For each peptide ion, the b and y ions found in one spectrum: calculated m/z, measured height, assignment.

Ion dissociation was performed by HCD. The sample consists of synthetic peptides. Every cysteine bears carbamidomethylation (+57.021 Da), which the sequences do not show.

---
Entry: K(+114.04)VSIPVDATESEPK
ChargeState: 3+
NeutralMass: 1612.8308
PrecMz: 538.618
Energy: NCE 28
mz_values: [147.113,244.166,320.195,342.214,345.669,369.729,373.208,381.187,427.243,429.246,460.240,462.761,513.285,536.761,542.330,589.283,639.382,690.330,738.451,761.368,853.478,876.395,924.515,975.463,1072.516]
intensity_values: [2,24,18,6,5,1,2,1,5,6,15,2,2,15,100,22,15,32,9,18,11,59,3,5,3]
annotation: ["y1","y2","b5^2","b2","y6^2","b6^2","y3","y7^2","b7^2","b3","y4","b8^2","b9^2","y10^2","b4","y5","b5","y6","b6","y7","b7","y8","b8","y9","y10"]

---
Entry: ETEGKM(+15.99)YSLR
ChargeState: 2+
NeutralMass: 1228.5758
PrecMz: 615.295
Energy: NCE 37
mz_values: [175.119,231.098,288.203,360.140,375.235,407.218,435.729,500.250,538.298,550.774,685.334,813.429,870.450,999.493]
intensity_values: [60,27,17,2,50,10,27,8,100,15,58,8,38,17]
annotation: ["y1","b2","y2","b3","y3","y6^2","y7^2","y8^2","y4","y9^2","y5","y6","y7","y8"]

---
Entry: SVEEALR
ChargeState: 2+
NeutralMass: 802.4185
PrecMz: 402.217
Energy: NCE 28
mz_values: [175.119,187.108,288.203,316.150,358.701,359.240,488.283,617.325,716.394]
intensity_values: [7,20,3,1,1,11,18,100,1]
annotation: ["y1","b2","y2","b3","y6^2","y3","y4","y5","y6"]